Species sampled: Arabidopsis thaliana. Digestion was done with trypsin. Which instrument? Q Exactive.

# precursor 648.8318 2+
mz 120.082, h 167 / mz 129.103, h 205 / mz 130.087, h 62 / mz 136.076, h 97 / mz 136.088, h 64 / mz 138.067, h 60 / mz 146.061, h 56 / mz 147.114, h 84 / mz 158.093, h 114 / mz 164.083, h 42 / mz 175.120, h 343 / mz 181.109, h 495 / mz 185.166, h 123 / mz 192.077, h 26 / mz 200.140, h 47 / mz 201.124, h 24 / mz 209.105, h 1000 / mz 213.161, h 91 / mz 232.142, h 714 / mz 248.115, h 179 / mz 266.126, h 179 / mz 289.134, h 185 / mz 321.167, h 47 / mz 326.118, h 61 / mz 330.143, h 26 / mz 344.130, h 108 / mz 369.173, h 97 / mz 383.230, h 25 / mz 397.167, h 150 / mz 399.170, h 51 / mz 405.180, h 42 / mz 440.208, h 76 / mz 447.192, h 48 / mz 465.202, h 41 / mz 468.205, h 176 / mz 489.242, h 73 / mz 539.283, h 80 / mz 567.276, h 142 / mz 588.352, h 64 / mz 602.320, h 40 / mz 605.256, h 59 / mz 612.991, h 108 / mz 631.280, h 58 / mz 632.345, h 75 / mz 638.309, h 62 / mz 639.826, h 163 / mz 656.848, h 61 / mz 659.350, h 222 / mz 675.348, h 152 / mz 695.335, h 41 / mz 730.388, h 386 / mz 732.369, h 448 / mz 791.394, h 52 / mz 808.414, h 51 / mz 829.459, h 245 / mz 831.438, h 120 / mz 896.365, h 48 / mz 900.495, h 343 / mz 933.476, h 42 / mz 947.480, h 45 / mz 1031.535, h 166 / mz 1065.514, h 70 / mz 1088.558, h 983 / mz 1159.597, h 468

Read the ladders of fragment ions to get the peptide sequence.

The 2+ precursor at m/z 648.8318 corresponds to a neutral mass of 1295.649 Da.

y ladder (C-terminus first), start = water + proton (19.018):
y1 175.120: +156.102 = R
y2 232.142: +57.022 = G
y 489.242: +257.100 = a gap that could be A + W, or C(+57.02) + P, or E + Q
y 659.350: +170.108 = a gap that could be A + V, or G + L/I
y 730.388: +71.038 = A
y 829.459: +99.071 = V
y 900.495: +71.036 = A
y 1031.535: +131.040 = M
y 1088.558: +57.023 = G
y 1159.597: +71.039 = A
Remaining mass between the last y ion and MH+: 137.06 = H

b series, read from the N-terminus, starting from a proton (1.007):
b2 209.105: +208.098 = a gap that could be A + H
b3 266.126: +57.021 = G
b4 397.167: +131.041 = M
b5 468.205: +71.038 = A
b6 567.276: +99.071 = V
b7 638.309: +71.033 = A
b8 695.335: +57.026 = G
b9 808.414: +113.079 = L/I
b 1065.514: +257.100 = a gap that could be A + W, or C(+57.02) + P, or E + Q
Last b -> MH+ - H2O (whole peptide): 213.13 = a gap that could be G + R

Partial sequence: HAGMAVAGL<257.100>GR. L stands for leucine or isoleucine, which have the same mass.

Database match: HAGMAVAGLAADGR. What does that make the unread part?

257.100: AAD, 257.101 by calculation
Peptide mass: 1295.640 Da (calculated).

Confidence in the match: high
Annotation: 158.093 [y1-17]; 175.120 [y1]; 181.109 [a2]; 209.105 [b2]; 232.142 [y2]; 248.115 [b3-18]; 266.126 [b3]; 330.143 [y3-17]; 369.173 [a4]; 397.167 [b4]; 440.208 [a5]; 468.205 [b5]; 489.242 [y5]; 567.276 [b6]; 638.309 [b7]; 639.826 [prec-18(2+)]; 659.350 [y7]; 695.335 [b8]; 730.388 [y8]; 808.414 [b9]; 829.459 [y9]; 900.495 [y10]; 1031.535 [y11]; 1065.514 [b12]; 1088.558 [y12]; 1159.597 [y13]